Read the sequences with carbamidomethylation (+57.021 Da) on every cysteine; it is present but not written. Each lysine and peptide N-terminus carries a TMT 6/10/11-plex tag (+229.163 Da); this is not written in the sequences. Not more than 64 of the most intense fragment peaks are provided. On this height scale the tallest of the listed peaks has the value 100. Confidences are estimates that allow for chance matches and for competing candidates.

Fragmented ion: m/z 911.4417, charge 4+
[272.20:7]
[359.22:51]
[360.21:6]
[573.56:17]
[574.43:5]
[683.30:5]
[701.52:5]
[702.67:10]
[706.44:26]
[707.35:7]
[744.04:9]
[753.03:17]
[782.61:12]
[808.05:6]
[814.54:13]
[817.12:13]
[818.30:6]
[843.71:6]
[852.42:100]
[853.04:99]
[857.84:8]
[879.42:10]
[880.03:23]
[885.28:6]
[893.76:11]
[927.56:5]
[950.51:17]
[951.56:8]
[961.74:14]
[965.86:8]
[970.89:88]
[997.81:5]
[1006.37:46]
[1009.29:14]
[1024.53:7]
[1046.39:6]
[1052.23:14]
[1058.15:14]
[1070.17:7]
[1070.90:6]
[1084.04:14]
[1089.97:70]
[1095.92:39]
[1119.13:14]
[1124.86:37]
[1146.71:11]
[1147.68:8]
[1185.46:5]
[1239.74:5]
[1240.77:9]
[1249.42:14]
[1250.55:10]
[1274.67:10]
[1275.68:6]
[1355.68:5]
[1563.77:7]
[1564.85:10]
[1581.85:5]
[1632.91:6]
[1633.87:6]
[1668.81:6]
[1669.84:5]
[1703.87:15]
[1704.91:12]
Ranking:
1. EPSYPM[Oxidation]PVQETQAPESPGENSEQALQTLSPR, probability 90%
PTMs: oxidation on M6
Elemental formula: C152[13C]4H245N40[15N]O57S
Explained intensity: 51%
Bonds covered: 13 of 30
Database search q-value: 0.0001
Source protein: Mitochondrial antiviral-signaling protein (MAVS, Q7Z434)
Organism: Homo sapiens
Measured neutral mass: 3641.738 Da
What each peak is:
- y_2, 272.20
- y_3 or b_1, 359.22
- y_6, 701.52
- b_10++, 702.67
- b_4, 706.44
- b_4 iso1, 707.35
- b_11++, 753.03
- y_7, 814.54
- b_12++, 817.12
- b_13++, 852.42
- y_16++, 857.84
- b_6, 950.51
- b_6 iso1, 951.56
- y_18-H2O++, 961.74
- y_18++, 970.89
- y_19++, 1006.37
- b_16++, 1009.29
- y_20++, 1070.17
- b_8, 1146.71
- b_8 iso1, 1147.68
- y_22++, 1185.46
- y_23++, 1249.42
- b_9, 1274.67
- b_9 iso1, 1275.68
- b_12, 1632.91
- b_12 iso1, 1633.87
- b_13, 1703.87
- b_13 iso1, 1704.91

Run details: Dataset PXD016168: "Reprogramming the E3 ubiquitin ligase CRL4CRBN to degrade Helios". The specimen is from Homo sapiens. Conditions of this sample: run type: fraction series; strain: Jurkat; material: cells; health: T-cell acute lymphoblastic leukemia cell line; time: 4 hours; tmt channels: vehicle (DMSO) x3, ALV1 1 µM, ALV2 1 µM; fraction: 12. Digestion enzyme: trypsin. Spectra from Orbitrap Fusion Lumos, fragmentation method CID. Fragment tolerance: 0.5 m/z.